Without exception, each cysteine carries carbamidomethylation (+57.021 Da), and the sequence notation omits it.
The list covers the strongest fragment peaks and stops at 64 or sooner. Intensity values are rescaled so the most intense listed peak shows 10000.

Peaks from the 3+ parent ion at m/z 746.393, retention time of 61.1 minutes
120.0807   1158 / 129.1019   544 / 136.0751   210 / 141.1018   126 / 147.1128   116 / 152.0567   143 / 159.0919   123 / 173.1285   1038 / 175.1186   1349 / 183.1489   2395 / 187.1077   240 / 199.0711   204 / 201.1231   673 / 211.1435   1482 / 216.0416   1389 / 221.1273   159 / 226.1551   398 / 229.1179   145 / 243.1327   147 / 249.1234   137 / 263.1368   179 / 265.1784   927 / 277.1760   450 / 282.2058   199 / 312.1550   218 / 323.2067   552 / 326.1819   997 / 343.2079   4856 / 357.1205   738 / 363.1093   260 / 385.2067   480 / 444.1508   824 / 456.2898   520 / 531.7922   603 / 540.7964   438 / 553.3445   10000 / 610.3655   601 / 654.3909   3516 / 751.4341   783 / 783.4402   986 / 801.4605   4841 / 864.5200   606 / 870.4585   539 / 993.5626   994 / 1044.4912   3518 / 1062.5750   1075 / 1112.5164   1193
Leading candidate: LPPKVESLESLY[Phospho]FTPIPAR
Est. probability: 75%
Lower-ranked matches: LPPKVESLES[Phospho]LYFTPIPAR (confidence 25%)
Protein: Nuclear mitotic apparatus protein 1 (NUMA1, Q14980)
Taxon: Homo sapiens
Precursor neutral mass: 2236.157 Da
Annotation under the best match: 553.3445 y5, 343.2079 y3, 801.4605 y7, 1044.4912 y8, 654.3909 y6, 183.1489 a2, 211.1435 b2, 216.0416 imm Y(ph), 175.1186 y1, 120.0807 imm F, 1062.5750 b10-H2O, 173.1285 internal-SL-CO, 326.1819 y3-NH3, 993.5626 b9, 444.1508 internal-SLY[Phospho], 751.4341 b7, 357.1205 internal-LY[Phospho], 201.1231 internal-SL, 864.5200 b8, 531.7922 b10-H2O 2+, 323.2067 internal-PPK, 456.2898 y4, 277.1760 y5 2+, 540.7964 b10 2+, 226.1551 internal-PK, 136.0751 imm Y, 221.1273 internal-FT-CO, 243.1327 internal-LE, 229.1179 internal-VE, 249.1234 internal-FT

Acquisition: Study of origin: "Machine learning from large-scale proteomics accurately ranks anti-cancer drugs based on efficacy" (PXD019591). The sample under study is from Homo sapiens. The sample: material: cancer cell line. The peptides come from proteins digested with trypsin. The instrument was Q Exactive Plus.